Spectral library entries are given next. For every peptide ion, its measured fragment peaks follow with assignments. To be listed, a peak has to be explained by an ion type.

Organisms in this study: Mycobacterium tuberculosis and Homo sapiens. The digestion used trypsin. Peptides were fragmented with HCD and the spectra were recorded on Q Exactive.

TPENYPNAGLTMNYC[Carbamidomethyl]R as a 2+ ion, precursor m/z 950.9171
136.078; 177 <imm Y>
171.115; 161 <a2>
175.122; 96 <y1>
199.111; 235 <b2>
212.103; 87 <internal-PN>
226.082; 52 <internal-EN-H2O>
227.102; 165 <internal-PE>
244.092; 83 <internal-EN>
283.140; 49 <internal-PNA>
310.139; 112 <b3-H2O>
328.149; 150 <b3>
335.153; 54 <y2>
341.145; 261 <internal-PEN>
414.198; 56 <a4>
424.182; 57 <b4-H2O>
425.165; 95 <b4-NH3>
442.192; 329 <b4>
498.210; 65 <y3>
577.258; 231 <a5>
587.244; 88 <b5-H2O>
588.233; 52 <b5-NH3>
605.255; 195 <b5>
612.253; 79 <y4>
648.791; 48 <y11++>
743.292; 79 <y5>
844.339; 162 <y6>
957.423; 48 <y7>
1014.448; 269 <y8>
1085.486; 146 <y9>
1199.528; 96 <y10>
1279.555; 60 <y11-NH3>
1296.580; 1000 <y11>
1459.646; 90 <y12>
1573.687; 57 <y13>
1574.693; 68 <y13 isotope>
Estimated probability: 99%